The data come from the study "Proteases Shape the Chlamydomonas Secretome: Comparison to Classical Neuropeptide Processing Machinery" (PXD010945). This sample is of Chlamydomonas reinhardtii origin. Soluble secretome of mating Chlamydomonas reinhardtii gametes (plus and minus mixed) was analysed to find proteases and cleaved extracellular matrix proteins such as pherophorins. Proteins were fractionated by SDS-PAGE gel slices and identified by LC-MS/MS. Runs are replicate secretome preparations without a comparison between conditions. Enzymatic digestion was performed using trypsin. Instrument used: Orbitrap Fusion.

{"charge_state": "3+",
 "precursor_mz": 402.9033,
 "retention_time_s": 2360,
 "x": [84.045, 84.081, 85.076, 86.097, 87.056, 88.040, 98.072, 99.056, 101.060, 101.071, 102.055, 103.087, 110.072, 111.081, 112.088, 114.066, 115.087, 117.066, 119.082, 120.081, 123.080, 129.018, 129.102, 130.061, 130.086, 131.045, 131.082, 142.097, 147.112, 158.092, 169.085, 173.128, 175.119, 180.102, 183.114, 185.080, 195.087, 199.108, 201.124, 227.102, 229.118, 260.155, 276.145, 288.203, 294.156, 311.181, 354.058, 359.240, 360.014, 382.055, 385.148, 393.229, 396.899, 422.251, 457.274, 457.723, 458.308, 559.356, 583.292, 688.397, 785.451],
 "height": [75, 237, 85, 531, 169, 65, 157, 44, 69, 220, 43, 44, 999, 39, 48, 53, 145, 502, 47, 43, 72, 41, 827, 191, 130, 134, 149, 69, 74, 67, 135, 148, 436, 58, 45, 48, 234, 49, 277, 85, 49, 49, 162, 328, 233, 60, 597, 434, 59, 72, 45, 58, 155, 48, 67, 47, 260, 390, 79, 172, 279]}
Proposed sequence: HGVKPETVALR
Match confidence: 99%
PTMs: none
Calculated monoisotopic mass: 1205.6881 Da
Precursor mass error: +0.0 ppm
Intensity explained: 56%
Neutral mass: 1205.688 Da
Stretches of unproven order: H1-G2
Annotated peaks:
ion	m/z
imm(H)	110.072
imm(L/I)	86.097
y1	175.119
y3	359.240
y5	559.356
y2	288.203
y7	785.451
int. TV	201.124
y4	458.308
imm(K-NH3)	84.081
b2	195.087
b3	294.156
y6	688.397
b3-H2O	276.145
p-H2O+++	396.899
int. TV-CO	173.128
int. PE	227.102
imm(E-H2O)	84.045
y1-NH3	158.092
y8++	457.274
y7++	393.229
b5++	260.155
int. PE-CO	199.108
imm(R-NH3)	112.088
b4	422.251
int. TV-H2O	183.114
imm(E)	102.055